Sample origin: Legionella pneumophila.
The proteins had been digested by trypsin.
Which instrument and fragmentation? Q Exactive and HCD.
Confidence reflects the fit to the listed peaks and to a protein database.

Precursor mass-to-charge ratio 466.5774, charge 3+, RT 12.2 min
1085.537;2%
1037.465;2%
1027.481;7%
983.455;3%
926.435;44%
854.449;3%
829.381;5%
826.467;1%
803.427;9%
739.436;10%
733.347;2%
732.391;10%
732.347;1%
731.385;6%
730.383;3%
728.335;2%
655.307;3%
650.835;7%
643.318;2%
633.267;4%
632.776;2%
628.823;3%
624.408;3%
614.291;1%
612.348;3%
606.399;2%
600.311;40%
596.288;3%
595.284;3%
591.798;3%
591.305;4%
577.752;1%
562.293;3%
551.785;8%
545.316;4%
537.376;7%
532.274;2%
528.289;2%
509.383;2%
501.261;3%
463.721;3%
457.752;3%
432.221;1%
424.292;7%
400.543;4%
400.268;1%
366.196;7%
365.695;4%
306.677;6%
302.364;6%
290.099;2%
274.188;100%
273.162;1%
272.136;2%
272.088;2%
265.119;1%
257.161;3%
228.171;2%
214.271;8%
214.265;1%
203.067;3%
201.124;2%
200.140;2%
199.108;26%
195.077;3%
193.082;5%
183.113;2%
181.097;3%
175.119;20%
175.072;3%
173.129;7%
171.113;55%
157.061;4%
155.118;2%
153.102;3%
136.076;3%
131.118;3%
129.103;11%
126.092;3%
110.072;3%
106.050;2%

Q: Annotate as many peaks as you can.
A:
| m/z | ion |
|---|---|
| 175.119 | y1+ +R |
| 274.188 | y2+ +V |
| 545.316 | y4+ +RD |
| 273.162 | y4++ |
| 501.261 | y8++ |
| 551.785 | y9++ +T |
| 600.311 | y10++ +P |
| 400.543 | y10+++ |
| 650.835 | y11++ +T |
| 199.108 | b2+ +PT |
| 257.161 | y2-NH3+ |
| 528.289 | y4-NH3+ |
| 643.318 | y5-NH3+ |
| 1085.537 | y9-NH3+ |
| 591.305 | y10-H2O++ |
| 591.798 | y10-NH3++ |
| 181.097 | b2-H2O+ |
| 171.113 | a2+ |
| 272.136 | internal DR |
| 655.307 | internal PTNNID |

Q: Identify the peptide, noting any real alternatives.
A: PTPTNNIDRDVR, very strong